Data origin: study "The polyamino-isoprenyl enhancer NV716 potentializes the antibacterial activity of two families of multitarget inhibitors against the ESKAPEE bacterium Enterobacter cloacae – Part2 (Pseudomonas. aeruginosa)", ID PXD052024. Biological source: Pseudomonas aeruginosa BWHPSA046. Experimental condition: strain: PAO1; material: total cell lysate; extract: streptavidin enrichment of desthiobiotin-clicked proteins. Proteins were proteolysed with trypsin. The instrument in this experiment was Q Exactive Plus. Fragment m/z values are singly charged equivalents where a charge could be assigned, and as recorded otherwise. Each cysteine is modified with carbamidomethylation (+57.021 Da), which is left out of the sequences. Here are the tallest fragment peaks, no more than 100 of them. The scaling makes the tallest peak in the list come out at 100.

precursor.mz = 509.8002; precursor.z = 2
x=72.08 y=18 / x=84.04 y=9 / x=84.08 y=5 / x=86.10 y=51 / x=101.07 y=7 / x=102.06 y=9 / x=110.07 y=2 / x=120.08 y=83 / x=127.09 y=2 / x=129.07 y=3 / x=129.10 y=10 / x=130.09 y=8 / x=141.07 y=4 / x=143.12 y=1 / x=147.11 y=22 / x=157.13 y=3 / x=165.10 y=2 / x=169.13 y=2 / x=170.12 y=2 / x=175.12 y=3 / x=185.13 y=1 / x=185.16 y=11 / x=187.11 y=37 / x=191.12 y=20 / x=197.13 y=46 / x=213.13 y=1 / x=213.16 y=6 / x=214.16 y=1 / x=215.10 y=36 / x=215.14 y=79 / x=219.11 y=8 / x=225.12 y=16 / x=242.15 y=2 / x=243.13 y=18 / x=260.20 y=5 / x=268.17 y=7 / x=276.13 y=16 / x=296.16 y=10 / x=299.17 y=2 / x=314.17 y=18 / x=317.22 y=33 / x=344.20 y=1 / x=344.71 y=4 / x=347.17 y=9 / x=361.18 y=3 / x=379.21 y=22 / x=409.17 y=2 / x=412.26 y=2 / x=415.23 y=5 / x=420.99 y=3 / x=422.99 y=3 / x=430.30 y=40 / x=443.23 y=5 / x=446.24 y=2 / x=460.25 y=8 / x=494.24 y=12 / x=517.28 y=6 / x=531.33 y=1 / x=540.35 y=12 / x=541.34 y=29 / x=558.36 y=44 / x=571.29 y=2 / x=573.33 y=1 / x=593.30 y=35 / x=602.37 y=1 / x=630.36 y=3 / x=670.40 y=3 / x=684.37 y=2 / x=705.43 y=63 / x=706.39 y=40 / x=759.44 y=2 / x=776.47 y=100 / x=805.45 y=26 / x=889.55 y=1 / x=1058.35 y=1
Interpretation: ELAFQLGLK, secure
Modifications: none
Chemical formula: C48H79N11O13
Monoisotopic mass: 1017.5859 Da
Matched intensity: 67%
Organism: Pseudomonas aeruginosa
Precursor neutral mass: 1017.586 Da
Peak identities: 84.04 imm E-18, 84.08 imm K-17, 86.10 imm L/I, 101.07 imm Q, 102.06 a1, 120.08 imm F, 129.10 y1-18, 130.09 y1-17, 147.11 y1, 157.13 int. LA-28, 185.13 int. LA, 191.12 int. AF-28, 214.16 int. QL-28, 215.14 a2, 219.11 int. AF, 225.12 b2-18, 242.15 int. QL, 243.13 b2, 260.20 y2, 276.13 int. FQ, 296.16 b3-18, 299.17 int. QLG, 314.17 b3, 317.22 y3, 344.71 y6-17(2+), 347.17 int. AFQ, 412.26 int. QLGL, 430.30 y4, 443.23 b4-18, 446.24 int. FQLG, 460.25 int. LAFQ, 541.34 y5-17, 558.36 y5, 571.29 b5-18, 684.37 b6-18, 705.43 y6, 759.44 y7-17, 776.47 y7, 889.55 y8